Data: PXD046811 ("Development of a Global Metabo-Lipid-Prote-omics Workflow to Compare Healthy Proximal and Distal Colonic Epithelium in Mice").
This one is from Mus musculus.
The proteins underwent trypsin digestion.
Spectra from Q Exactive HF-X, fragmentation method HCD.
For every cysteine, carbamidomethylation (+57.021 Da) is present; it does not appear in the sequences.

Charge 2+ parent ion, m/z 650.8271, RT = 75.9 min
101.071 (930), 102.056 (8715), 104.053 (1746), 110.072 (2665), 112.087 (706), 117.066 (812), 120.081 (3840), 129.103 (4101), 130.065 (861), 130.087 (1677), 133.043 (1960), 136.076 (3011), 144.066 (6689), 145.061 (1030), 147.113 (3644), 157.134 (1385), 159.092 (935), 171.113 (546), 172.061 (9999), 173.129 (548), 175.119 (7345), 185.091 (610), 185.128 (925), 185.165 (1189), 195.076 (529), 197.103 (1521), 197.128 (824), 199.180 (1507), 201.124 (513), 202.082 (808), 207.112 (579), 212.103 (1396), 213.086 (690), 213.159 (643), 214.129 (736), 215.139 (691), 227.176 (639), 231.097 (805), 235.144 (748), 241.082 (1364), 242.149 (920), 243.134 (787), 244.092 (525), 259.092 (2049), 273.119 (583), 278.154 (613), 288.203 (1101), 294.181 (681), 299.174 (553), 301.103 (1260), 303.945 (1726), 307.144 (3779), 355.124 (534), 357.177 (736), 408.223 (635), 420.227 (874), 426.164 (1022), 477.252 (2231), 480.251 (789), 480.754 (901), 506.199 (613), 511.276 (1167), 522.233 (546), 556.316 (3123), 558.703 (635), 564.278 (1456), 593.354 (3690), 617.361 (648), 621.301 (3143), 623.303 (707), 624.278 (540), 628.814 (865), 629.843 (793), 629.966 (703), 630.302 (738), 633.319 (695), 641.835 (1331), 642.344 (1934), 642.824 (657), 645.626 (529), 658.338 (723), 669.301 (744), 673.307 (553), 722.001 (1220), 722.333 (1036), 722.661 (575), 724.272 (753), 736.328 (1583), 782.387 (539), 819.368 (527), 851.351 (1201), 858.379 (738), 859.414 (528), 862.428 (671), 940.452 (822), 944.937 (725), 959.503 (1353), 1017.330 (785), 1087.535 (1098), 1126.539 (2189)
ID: GRFGTLFTMDR
Posterior probability: 90%
Other possibilities: none
Mods: none
Elemental formula: C57H89N17O16S
Precursor error: +0.2 ppm
Explained intensity: 15%
Bond coverage: 6 of 10
Order taken from the database: G1-R2, G4-T5, T8-D10
Fragment matches: 175.119 -> y1+ | 522.233 -> y4+ | 669.301 -> y5+ | 782.387 -> y6+ | 940.452 -> y8+ | 1087.535 -> y9+ | 214.129 -> b2+ | 1126.539 -> b10+ | 273.119 -> y2-NH3+ | 197.103 -> b2-NH3+ | 104.053 -> M immonium | 112.087 -> R-NH3 immonium | 120.081 -> F immonium